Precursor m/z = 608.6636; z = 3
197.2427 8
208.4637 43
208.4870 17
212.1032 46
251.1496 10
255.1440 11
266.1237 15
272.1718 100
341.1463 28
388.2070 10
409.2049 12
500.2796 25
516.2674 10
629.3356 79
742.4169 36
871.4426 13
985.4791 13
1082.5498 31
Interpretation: LHHQLIPNEIEVEPR (0.99)
Modified residues: none
Elemental formula: C81H130N24O24
Calculated monoisotopic mass: 1822.9690 Da
Precursor error: -0.0 ppm
Neutral mass: 1822.969 Da
Ions assigned:
272.17	y(2)
500.28	y(4)
629.34	y(5)
742.42	y(6)
871.44	y(7)
985.48	y(8)
1082.55	y(9)
251.15	b(2)
388.21	b(3)
516.27	b(4)
255.14	y(2)-NH3
212.10	int PN
266.12	int HQ
341.15	int PNE

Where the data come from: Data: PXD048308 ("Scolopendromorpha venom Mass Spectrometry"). Sample details: organism: Hemiscolopendra marginata; material: whole venom; extract: tryptic digest with spiked E. coli protein standards. enzyme=trypsin. These spectra were measured on Q Exactive HF.